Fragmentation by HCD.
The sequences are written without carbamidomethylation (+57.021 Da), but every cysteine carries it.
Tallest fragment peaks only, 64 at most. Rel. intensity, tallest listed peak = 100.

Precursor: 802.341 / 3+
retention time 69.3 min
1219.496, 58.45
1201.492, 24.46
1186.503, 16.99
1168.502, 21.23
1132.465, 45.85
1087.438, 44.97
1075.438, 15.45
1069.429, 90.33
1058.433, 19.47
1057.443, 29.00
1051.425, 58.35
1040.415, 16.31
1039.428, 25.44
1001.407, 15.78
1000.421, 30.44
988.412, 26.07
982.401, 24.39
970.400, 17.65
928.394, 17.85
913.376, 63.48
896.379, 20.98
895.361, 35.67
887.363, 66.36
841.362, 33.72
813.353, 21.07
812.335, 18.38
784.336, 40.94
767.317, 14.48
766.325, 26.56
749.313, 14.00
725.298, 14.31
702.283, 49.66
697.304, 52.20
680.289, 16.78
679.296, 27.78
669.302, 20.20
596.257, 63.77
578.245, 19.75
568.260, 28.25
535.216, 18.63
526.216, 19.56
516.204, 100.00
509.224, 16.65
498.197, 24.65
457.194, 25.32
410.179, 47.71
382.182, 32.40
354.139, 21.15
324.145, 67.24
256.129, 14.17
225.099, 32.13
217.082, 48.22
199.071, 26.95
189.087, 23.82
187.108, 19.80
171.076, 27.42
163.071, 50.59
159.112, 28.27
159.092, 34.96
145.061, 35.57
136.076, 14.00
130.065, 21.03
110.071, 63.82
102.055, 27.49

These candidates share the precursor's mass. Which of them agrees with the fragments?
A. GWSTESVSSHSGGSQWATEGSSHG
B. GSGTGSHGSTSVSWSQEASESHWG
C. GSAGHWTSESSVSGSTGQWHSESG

C: GSAGHWTSESSVSGSTGQWHSESG. The number of matched b and y ions is 1 for A, 2 for B and 18 for C.

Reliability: high, 99%
What each peak is:
102.055  imm. E
110.071  imm. H
145.061  b2
159.092  imm. W
159.112  internal-SV-CO
163.071  y2
171.076  internal-TS-H2O
187.108  internal-SV
189.087  internal-TS
199.071  internal-SE-H2O
217.082  internal-SE
225.099  internal-HS
324.145  internal-HW
354.139  internal-HSE
382.182  a5
410.179  b5
457.194  b9++
498.197  y5-H2O
509.224  internal-GQWH
516.204  y5
535.216  b11-H2O++
568.260  a6
578.245  b6-H2O
596.257  b6
679.296  b7-H2O
697.304  b7
702.283  y6
766.325  b8-H2O
784.336  b8
812.335  y7-H2O
887.363  y8
895.361  b9-H2O
896.379  y18-H2O++
913.376  b9
970.400  y9-H2O
982.401  b10-H2O
988.412  y9
1057.443  b21++
1069.429  b11-H2O
1075.438  y10
1087.438  b11
1132.465  y11
1168.502  b12-H2O
1186.503  b12
1201.492  y12-H2O
1219.496  y12